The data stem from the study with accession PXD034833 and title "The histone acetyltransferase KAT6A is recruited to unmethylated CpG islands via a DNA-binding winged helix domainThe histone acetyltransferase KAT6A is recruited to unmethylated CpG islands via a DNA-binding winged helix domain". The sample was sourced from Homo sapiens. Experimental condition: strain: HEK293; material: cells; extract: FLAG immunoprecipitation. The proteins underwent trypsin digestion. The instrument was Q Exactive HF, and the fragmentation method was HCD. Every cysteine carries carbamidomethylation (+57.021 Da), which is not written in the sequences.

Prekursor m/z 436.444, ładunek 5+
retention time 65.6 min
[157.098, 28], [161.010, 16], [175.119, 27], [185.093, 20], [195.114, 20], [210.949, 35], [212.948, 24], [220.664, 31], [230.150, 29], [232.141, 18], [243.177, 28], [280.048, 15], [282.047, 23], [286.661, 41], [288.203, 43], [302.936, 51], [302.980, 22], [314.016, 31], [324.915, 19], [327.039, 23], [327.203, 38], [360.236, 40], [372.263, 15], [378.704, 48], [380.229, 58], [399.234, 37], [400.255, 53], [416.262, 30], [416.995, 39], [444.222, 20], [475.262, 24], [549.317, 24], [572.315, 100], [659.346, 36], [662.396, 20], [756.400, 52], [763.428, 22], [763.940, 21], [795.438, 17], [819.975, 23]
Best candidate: TKGLIDGLTKFFTPSPDGRK
ID confidence: fairly confident
Lower-ranked matches: -
Monoisotopic mass: 2177.1845 Da
Matched intensity: 36%
Backbone bonds with an ion: 7 of 19
Organism: Homo sapiens
Order taken from the database: T1-K2, G3-L4, I5-T13, G18-K20
Fragment matches: 230.150 = b2, 286.661 = y5²⁺, 360.236 = y3, 372.263 = a4, 378.704 = y7²⁺, 400.255 = b4, 475.262 = y4, 572.315 = y5, 659.346 = y6, 756.400 = y7, 795.438 = b15-NH3²⁺